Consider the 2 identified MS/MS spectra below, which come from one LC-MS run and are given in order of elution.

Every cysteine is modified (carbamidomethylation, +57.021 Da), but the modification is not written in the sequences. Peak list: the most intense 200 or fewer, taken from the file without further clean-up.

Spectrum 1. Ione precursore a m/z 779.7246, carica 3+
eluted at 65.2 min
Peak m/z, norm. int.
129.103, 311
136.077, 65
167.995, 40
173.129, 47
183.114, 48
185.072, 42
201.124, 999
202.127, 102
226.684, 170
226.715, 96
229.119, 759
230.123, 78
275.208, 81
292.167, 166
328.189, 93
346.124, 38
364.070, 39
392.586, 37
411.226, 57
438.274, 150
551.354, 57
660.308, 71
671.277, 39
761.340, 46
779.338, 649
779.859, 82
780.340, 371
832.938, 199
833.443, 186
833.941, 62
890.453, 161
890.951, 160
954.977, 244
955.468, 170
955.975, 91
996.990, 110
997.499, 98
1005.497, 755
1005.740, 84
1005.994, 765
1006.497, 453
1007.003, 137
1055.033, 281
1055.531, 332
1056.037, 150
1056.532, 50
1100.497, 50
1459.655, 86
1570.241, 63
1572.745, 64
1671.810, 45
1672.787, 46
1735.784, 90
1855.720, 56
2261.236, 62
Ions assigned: y_2 +KK at 275.208, y_3 +Y at 438.274, y_4 +I at 551.354, y_14^2+ at 832.938, y_15^2+ +D at 890.453, y_16^2+ +E at 954.977, y_17^2+ +T at 1005.497, y_18^2+ +V at 1055.033, b_2 +DL at 229.119, b_3 +V at 328.189, y_1-18 at 129.103, y_17-17^2+ at 996.990, b_4-18 at 411.226, a_2 at 201.124, int YK at 292.167, int TED at 346.124, imm. Y at 136.077, a_2 isotope at 202.127, b_2 isotope at 230.123, y_14^2+ isotope at 833.443, y_14^2+ 2nd isotope at 833.941, y_15^2+ isotope at 890.951, y_17-17^2+ isotope at 997.499, y_17^2+ isotope at 1005.994, y_17^2+ 2nd isotope at 1006.497, y_17^2+ 3rd isotope at 1007.003, y_18^2+ isotope at 1055.531, y_18^2+ 2nd isotope at 1056.037, y_18^2+ 3rd isotope at 1056.532
Call: DLVTEDTGVRNEAQEEIYKK
Confidence in the match: high, 90%
Next best: none in contention
Theoretical neutral mass: 2336.1496 Da | Cleavages seen: 8 of 19 | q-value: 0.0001 | Order taken from the database: D1-L2, T7-E16

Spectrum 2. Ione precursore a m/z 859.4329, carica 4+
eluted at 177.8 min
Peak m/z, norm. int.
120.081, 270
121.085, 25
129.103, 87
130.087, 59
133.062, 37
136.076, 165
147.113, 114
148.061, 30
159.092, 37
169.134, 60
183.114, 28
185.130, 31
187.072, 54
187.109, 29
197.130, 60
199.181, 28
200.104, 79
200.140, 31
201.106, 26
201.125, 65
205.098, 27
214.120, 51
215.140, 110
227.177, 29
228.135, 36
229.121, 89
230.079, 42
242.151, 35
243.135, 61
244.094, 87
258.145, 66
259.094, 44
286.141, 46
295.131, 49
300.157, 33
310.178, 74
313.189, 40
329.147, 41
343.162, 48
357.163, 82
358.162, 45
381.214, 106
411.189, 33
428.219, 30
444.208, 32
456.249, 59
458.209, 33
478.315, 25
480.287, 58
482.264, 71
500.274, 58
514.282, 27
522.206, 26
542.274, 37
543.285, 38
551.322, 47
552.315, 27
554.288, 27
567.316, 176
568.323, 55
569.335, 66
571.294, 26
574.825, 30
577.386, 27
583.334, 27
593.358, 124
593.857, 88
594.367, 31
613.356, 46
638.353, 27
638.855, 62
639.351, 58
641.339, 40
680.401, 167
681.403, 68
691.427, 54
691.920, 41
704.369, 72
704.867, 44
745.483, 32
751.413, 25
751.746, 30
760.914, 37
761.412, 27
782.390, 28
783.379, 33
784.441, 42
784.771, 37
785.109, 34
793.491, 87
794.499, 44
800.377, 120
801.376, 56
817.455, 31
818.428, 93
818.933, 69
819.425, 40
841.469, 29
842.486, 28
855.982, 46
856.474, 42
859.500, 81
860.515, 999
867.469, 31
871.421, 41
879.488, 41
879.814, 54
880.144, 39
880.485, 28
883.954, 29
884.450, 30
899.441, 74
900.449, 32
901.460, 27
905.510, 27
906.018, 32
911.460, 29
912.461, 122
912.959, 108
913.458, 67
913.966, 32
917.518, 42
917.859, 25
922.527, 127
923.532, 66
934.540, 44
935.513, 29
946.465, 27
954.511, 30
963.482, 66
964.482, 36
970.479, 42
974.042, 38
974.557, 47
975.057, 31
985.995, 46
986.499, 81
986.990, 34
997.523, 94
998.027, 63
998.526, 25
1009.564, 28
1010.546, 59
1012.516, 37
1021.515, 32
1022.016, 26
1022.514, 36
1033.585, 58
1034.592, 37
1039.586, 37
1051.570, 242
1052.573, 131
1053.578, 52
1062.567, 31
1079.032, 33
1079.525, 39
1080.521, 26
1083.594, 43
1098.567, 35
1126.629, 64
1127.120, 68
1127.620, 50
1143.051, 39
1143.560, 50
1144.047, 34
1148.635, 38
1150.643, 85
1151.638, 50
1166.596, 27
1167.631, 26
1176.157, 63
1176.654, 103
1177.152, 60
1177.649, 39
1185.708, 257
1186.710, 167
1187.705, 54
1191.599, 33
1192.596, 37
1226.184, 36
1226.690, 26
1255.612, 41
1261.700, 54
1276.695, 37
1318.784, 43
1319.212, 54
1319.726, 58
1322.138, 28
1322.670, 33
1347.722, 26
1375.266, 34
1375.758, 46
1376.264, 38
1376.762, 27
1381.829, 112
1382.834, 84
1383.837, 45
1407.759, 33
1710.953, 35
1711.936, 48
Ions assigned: y_1 +K at 147.113, y_2 +Y at 310.178, y_3 +A at 381.214, y_4 +V at 480.287, y_5 +S at 567.316, y_6 +L at 680.401, y_7 +I at 793.491, y_8 +E at 922.527, y_9 +E at 1051.570, y_10 +V at 1150.643, b_4 at 478.315, b_5 +V at 577.386, b_8 +LDE at 934.540, b_10 +VD at 1148.635, b_10^2+ at 574.825, b_11 +Q at 1276.695, b_11^2+ at 638.855, b_12^2+ +M at 704.369, b_13^2+ +L at 760.914, b_14^2+ +D at 818.428, b_15^2+ +M at 883.954, b_16^2+ +G at 912.461, b_17^2+ +F at 985.995, b_18^2+ +A at 1021.515, b_19^2+ +D at 1079.032, b_20^2+ +Q at 1143.051, b_21^2+ +V at 1192.596, y_1-18 at 129.103, y_1-17 at 130.087, y_8-17 at 905.510, b_8-17 at 917.518, b_18-18^2+ at 1012.516, int SVA at 258.145, int VDQ at 343.162, int LDE at 358.162, imm. F at 120.081, imm. Y at 136.076, imm. F isotope at 121.085, y_5 isotope at 568.323, b_11^2+ isotope at 639.351, y_6 isotope at 681.403, b_12^2+ isotope at 704.867, b_13^2+ isotope at 761.412, y_7 isotope at 794.499, b_14^2+ isotope at 818.933, b_15^2+ isotope at 884.450, b_16^2+ isotope at 912.959, b_16^2+ 2nd isotope at 913.458, b_16^2+ 3rd isotope at 913.966, y_8 isotope at 923.532, b_17^2+ isotope at 986.499, b_18^2+ isotope at 1022.016, b_18^2+ 2nd isotope at 1022.514, y_9 isotope at 1052.573, y_9 2nd isotope at 1053.578, b_19^2+ isotope at 1079.525, b_20^2+ isotope at 1143.560, y_10 isotope at 1151.638
Call: LKHVVLDEVDQMLDMGFADQVEEILSVAYK
Confidence in the match: very high, 99%
Next best: none in contention
Theoretical neutral mass: 3433.7149 Da | Cleavages seen: 23 of 29 | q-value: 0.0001 | Order taken from the database: L1-V4, L6-E8, V9-D10

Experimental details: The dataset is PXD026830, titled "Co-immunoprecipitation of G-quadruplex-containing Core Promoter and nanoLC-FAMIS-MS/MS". The analysed material came from Homo sapiens. Recorded for this sample: strain: HEK293T; material: nuclear extract; extract: pull-down with biotinylated G4-containing core promoter DNA; treatment: vehicle (DMSO). Digested with trypsin. The measurements used Orbitrap Exploris 480 as the mass spectrometer and HCD for fragmentation.